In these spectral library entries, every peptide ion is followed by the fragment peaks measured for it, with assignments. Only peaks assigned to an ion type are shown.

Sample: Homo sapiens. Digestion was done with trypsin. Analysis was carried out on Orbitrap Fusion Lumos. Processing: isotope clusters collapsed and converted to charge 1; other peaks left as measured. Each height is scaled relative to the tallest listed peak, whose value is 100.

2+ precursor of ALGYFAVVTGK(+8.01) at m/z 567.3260
```text
1. 120.081|5 immonium F
2. 136.076|11 immonium Y
3. 157.133|44 a2
4. 185.128|19 b2
5. 242.150|13 b3
6. 295.188|20 y3-18
7. 313.196|13 y3
8. 412.265|12 y4
9. 439.197|5 internal GYFA
10. 582.370|18 y6
11. 729.439|42 y7
12. 949.524|100 y9
```
How sure: 0.99

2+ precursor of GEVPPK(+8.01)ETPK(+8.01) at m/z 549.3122
```text
1. 137.117|1 y1-18
2. 159.077|3 a2
3. 187.072|12 b2
4. 252.180|2 y2
5. 258.145|2 a3
6. 286.140|5 b3
7. 353.228|1 y3
8. 561.313|3 internal PPK(+8.01)ET
9. 715.433|14 y6
10. 794.475|8 y7-18
11. 812.486|100 y7
12. 846.445|3 b8
13. 911.555|11 y8
14. 1097.618|51 precursor
```
How sure: 0.99